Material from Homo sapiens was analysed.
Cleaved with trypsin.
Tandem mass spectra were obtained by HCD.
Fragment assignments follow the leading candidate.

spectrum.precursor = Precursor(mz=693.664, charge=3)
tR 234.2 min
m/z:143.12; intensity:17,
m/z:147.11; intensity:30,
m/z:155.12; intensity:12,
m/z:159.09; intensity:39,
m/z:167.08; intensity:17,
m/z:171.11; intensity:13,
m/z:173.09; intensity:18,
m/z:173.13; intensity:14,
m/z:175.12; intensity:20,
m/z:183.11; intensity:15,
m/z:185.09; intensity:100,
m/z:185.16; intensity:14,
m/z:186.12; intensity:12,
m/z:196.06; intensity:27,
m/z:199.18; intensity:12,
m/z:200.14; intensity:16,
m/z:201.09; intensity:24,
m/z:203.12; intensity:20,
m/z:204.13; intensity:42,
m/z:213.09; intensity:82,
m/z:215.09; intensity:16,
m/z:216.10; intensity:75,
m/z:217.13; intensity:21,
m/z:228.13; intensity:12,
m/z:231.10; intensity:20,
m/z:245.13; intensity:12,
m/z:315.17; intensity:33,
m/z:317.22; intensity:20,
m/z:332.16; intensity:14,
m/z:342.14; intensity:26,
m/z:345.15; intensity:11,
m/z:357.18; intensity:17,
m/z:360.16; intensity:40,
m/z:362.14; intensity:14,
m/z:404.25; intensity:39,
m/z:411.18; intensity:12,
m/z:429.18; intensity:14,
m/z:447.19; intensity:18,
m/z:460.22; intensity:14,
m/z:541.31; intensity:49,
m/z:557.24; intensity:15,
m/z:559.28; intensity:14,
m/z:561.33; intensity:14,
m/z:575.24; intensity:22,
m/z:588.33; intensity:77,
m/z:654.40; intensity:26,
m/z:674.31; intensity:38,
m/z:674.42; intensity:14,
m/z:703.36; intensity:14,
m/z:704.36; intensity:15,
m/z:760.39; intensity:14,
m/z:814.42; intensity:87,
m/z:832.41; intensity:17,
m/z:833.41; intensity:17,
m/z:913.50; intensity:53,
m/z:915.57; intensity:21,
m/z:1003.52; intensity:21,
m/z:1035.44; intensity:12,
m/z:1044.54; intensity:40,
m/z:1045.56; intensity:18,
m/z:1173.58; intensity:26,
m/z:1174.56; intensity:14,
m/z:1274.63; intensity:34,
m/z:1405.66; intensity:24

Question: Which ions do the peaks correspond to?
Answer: y1 +K = 147.11 | y2 +G = 204.13 | y3 +L = 317.22 | y4 +S = 404.25 | y5 +H = 541.31 | y6 +L = 654.40 | y7 +C(cam) = 814.42 | y8 +V = 913.50 | y9 +M = 1044.54 | y10 +E = 1173.58 | y11 +T = 1274.63 | y12 +M = 1405.66 | b2 +DP = 213.09 | b3 +F = 360.16 | b4 +S = 447.19 | b5 +Q = 575.24 | b6 +V = 674.31 | b9 +MTE = 1035.44 | y2-H2O = 186.12 | b3-H2O = 342.14 | b4-H2O = 429.18 | b5-H2O = 557.24 | a2 = 185.09 | a3 = 332.16 | internal LG-CO = 143.12 | internal LG = 171.11 | internal QV-CO = 200.14 | internal SQ = 216.10 | internal PF-CO = 217.13 | internal QV = 228.13 | internal PF = 245.13 | internal SQV = 315.17 | internal MTE = 362.14 | internal C(cam)LH = 411.18 | internal PFSQ = 460.22 | internal PFSQV = 559.28

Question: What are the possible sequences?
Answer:
#1 DPFSQVMTEMVC(cam)LHSLGK: near certain

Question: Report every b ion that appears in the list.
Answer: b2, b3, b4, b5, b6 and b9.